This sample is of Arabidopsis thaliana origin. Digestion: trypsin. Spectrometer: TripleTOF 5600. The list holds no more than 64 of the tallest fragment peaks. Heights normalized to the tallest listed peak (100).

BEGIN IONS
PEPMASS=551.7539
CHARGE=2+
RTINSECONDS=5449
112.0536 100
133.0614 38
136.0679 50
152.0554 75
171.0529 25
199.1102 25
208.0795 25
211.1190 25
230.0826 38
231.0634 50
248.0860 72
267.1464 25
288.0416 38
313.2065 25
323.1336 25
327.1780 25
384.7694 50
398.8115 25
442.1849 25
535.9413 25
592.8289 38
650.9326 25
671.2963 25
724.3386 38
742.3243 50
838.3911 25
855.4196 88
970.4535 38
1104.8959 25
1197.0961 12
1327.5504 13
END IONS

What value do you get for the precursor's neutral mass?
Using (m/z − 1.00728) × 2, the mass is 1101.493 Da.

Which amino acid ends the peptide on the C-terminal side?
N = asparagine.

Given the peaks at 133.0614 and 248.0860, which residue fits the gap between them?
Here the gap is 115.0246, a match for aspartate (D) with its residue mass of 115.0269.

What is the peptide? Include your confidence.
  DPTQQTAIDN (98%)

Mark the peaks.
y1	133.0614
y2-NH3	231.0634
y2	248.0860
b4	442.1849
b6	671.2963
b7-H2O	724.3386
b7	742.3243
b8-NH3	838.3911
b8	855.4196
b9	970.4535

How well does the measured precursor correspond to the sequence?
From the calculated m/z, 551.7542, an error of -0.5 ppm follows.

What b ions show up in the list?
b4, b6, b7, b8 and b9.